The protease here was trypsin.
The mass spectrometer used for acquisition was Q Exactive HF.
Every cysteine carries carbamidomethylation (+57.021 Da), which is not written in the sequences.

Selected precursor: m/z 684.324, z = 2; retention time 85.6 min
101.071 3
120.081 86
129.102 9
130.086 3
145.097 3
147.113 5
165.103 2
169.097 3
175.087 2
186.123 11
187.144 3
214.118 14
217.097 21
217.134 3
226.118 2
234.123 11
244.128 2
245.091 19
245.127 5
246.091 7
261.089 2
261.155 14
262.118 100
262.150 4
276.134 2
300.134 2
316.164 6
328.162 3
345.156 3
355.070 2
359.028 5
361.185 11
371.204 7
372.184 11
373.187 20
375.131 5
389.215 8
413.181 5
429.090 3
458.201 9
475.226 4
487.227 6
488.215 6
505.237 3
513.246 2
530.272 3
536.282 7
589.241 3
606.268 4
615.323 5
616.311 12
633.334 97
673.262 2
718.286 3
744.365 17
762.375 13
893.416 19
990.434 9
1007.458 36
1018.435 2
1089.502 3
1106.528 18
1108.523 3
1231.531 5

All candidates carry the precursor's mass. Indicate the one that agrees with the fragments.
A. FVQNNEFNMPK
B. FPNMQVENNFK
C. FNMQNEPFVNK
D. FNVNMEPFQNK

(D)
The b and y ions that match come to 1 for A, 3 for B, 4 for C and 13 for D.

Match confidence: almost certain
Peak assignments: b(2) at 262.118 | y(5) at 633.334 | immonium F at 120.081 | y(8) at 1007.458 | PFQ internal at 373.187 | y(7) at 893.416 | b(2)-NH3 at 245.091 | y(9) at 1106.528 | y(6)-H2O at 744.365 | NV internal at 214.118 | y(2) at 261.155 | y(6) at 762.375 | y(5)-NH3 at 616.311 | b(3) at 361.185 | y(3)-NH3 at 372.184 | NV-CO internal at 186.123 | a(2) at 234.123 | b(4)-NH3 at 458.201 | y(1)-H2O at 129.102 | y(8)-NH3 at 990.434 | y(3) at 389.215 | y(3)-H2O at 371.204 | y(4) at 536.282 | NM internal at 246.091 | PFQN internal at 487.227 | y(1) at 147.113 | PF internal at 245.127 | NME internal at 375.131 | b(5) at 606.268 | b(4) at 475.226 | immonium Q at 101.071 | b(6)-NH3 at 718.286 | PF-CO internal at 217.134 | b(5)-NH3 at 589.241 | NVN internal at 328.162 | y(1)-NH3 at 130.086 | VNM internal at 345.156 | FQ internal at 276.134 | y(2)-NH3 at 244.128 | ME internal at 261.089